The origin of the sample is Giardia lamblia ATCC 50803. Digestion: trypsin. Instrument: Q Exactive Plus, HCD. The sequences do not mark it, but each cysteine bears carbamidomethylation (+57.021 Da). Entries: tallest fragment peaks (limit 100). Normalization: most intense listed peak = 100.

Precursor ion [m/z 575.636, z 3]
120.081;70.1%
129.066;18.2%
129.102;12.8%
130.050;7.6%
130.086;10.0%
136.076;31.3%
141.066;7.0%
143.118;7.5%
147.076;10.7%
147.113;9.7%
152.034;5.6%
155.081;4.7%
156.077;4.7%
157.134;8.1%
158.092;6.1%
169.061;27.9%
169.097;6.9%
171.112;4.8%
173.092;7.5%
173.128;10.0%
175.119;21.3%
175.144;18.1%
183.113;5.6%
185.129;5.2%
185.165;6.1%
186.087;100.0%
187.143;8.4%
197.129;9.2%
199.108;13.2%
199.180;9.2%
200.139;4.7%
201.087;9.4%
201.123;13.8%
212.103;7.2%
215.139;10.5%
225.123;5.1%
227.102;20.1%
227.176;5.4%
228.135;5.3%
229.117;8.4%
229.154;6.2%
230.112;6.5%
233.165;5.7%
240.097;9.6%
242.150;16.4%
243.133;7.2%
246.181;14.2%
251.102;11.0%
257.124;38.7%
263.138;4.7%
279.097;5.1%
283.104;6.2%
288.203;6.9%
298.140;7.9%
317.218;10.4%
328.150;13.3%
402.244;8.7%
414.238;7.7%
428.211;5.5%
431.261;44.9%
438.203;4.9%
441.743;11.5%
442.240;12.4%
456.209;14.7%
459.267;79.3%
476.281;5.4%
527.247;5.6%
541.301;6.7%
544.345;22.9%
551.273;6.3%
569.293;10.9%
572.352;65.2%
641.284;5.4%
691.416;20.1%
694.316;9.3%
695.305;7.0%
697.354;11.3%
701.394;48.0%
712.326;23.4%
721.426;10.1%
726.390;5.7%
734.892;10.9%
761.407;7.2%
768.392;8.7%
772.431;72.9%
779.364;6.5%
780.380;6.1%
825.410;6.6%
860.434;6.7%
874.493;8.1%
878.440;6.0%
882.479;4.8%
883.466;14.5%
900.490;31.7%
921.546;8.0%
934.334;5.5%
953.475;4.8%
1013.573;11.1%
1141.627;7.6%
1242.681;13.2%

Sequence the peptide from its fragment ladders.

Converting the precursor at m/z 575.636 (3+) to neutral mass gives 1723.886 Da.

In the y series, reading runs from the C-terminus and begins at water plus a proton (19.018):
y1 175.119: +156.101 = R
y2 288.203: +113.084 = L/I
y3 402.244: +114.041 = N
y4 459.267: +57.023 = G
y5 572.352: +113.085 = L/I
y6 701.394: +129.042 = E
y7 772.431: +71.037 = A
y8 900.490: +128.059 = Q
y9 1013.573: +113.083 = L/I
y 1141.627: +128.054 = possibly Q, or A + G (order not shown)
y 1242.681: +101.054 = T
Going from the last y ion to the whole peptide (MH+): 482.21 = a gap that this step does not resolve

The b-ion series, read from the N-terminus, with a start of 1.007 (one proton):
b2 186.087: +185.080 = possibly A + N, or G + Q (order not shown)
b3 257.124: +71.037 = A
b 641.284: +384.160 = a gap that this step does not resolve
b 712.326: +71.042 = A
b 825.410: +113.084 = L/I
b 953.475: +128.065 = Q

From b 257.124, y 1242.681 and the neutral mass: 226.10 = possibly E + P (order not shown)
From b 641.284, y 1141.627 and the neutral mass: 57.01 = G

From these steps alone: <185.080>A<226.10>TGALQAELGNLR. Mass does not tell L from I, so L stands for either.

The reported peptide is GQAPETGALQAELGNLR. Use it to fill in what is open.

185.080 Da is GQ, whose residues add up to 185.080.
226.10 Da is PE, whose residues add up to 226.095.
Calculated mass 1723.885 Da; observed 1723.886 Da.

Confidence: 0.99
Ions assigned: 129.07 int. GA, 143.12 int. LG-28, 157.13 int. AL-28, 158.09 a2, 169.06 b2-17, 169.10 int. AP, 171.11 int. LG, 173.09 int. AE-28, 175.12 y1, 185.13 int. AL, 186.09 b2, 199.11 int. PE-28, 200.14 int. NL-28, 201.09 int. AE, 212.10 int. TGA-18, 215.14 int. EL-28, 225.12 int. EL-18, 227.10 int. PE, 228.14 int. NL, 230.11 int. TGA, 240.10 b3-17, 242.15 int. LQ, 243.13 int. EL, 257.12 b3, 288.20 y2, 298.14 int. APE, 328.15 int. PET, 402.24 y3, 441.74 y8-18^2, 442.24 y4-17, 456.21 int. PETGA, 459.27 y4, 569.29 int. PETGAL, 572.35 y5, 641.28 b7, 694.32 b8-18, 695.31 b8-17, 701.39 y6, 712.33 b8, 734.89 y14^2, 761.41 y15-18^2, 772.43 y7, 825.41 b9, 882.48 y8-18, 883.47 y8-17, 900.49 y8, 953.48 b10, 1013.57 y9, 1141.63 y11, 1242.68 y12